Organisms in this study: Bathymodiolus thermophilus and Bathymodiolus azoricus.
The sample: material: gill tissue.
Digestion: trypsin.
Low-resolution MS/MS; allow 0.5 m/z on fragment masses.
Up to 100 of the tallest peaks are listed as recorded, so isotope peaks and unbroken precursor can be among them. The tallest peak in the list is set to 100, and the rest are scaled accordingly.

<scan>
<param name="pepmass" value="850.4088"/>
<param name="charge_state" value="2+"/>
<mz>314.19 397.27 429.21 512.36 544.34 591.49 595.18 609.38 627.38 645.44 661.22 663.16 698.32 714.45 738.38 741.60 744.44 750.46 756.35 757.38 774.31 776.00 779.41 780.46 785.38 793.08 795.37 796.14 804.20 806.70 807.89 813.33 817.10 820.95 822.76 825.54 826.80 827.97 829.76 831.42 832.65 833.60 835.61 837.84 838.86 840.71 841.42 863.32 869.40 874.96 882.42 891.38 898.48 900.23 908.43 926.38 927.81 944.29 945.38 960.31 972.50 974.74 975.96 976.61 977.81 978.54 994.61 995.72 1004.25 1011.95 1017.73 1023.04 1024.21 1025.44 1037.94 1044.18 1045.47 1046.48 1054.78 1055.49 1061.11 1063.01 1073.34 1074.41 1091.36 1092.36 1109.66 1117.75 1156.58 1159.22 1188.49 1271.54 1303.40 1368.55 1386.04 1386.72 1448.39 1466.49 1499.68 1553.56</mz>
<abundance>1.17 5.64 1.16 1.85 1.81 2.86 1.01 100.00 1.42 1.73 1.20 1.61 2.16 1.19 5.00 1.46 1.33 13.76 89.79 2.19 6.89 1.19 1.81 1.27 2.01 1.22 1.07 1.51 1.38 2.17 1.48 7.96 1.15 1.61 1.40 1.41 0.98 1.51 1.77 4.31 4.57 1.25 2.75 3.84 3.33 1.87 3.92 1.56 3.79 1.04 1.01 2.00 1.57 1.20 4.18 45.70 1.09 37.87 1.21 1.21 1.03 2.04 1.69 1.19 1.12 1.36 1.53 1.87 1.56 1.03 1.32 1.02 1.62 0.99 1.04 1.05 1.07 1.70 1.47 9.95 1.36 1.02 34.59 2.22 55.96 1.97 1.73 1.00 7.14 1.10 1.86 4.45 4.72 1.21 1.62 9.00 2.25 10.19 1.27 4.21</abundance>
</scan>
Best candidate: SLLDDTEGLFPDYSK
Probability: 99%
Other contenders: none
PTMs: none
Elemental formula: C76H114N16O28
Precursor error: +2.5 ppm
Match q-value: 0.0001
Peak annotations: y3 (397.27) | y5 (609.38) | y6-H2O (738.38) | y13 2+ (750.46) | y6 (756.35) | y6 13C (757.38) | b7 (774.31) | b8-H2O (813.33) | b8 (831.42) | p-H2O 2+ (841.42) | y7 (869.40) | y8-H2O (908.43) | y8 (926.38) | b9 (944.29) | b9 13C (945.38) | y9 (1055.49) | b10-H2O (1073.34) | b10-H2O 13C (1074.41) | b10 (1091.36) | b10 13C (1092.36) | y10 (1156.58) | y11 (1271.54) | b12 (1303.40) | y12 (1386.72) | b13 (1466.49) | b14 (1553.56)